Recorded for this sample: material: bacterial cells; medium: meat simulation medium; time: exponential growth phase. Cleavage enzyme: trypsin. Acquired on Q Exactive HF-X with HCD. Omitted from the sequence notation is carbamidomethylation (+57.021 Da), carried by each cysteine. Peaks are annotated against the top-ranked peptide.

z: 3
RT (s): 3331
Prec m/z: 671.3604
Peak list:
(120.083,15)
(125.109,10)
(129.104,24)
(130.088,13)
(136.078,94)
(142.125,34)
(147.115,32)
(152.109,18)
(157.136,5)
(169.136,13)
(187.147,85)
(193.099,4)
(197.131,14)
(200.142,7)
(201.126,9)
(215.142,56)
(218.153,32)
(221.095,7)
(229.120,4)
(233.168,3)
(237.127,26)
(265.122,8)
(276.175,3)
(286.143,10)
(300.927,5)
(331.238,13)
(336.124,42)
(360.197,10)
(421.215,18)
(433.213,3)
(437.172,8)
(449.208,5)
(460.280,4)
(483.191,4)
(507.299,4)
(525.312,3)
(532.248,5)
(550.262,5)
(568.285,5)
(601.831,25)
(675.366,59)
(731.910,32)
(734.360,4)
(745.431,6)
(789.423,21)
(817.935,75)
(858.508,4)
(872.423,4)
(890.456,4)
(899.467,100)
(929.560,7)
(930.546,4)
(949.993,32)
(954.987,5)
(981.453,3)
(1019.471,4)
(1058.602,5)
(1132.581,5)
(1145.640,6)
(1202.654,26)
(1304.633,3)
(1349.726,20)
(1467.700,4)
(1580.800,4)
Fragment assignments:
y1: 147.115
y2: 218.153
y3: 331.238
y4: 460.280
y6: 745.431
y8: 929.560
y9: 1058.602
y10: 1145.640
y11: 1202.654
y11^2+: 601.831
y12: 1349.726
y12^2+: 675.366
y13^2+: 731.910
y14^2+: 789.423
y15^2+: 817.935
y16^2+: 899.467
y17^2+: 949.993
b2: 215.142
b5: 550.262
y1-18: 129.104
y1-17: 130.088
y2-18: 200.142
y2-17: 201.126
y16-18^2+: 890.456
b2-18: 197.131
b3-18: 360.197
b5-18: 532.248
a2: 187.147
int YG-28: 193.099
int YG: 221.095
int DI: 229.120
int TY-28: 237.127
int TY: 265.122
int GDI: 286.143
int YGD: 336.124
int GDIF: 433.213
int TYGD: 437.172
int YGDI: 449.208
Imm-F: 120.083
Imm-Y: 136.078
Likeliest peptide: LTYGDIFGSEALREEIAK
Reliability: 0.99
Modified residues: none; Calculated monoisotopic mass: 2011.0262 Da; Mass error: +16.5 ppm; Explained intensity: 85%; Measured neutral mass: 2011.059 Da; Order not fixed by the main ion series: A11-L12, R13-E14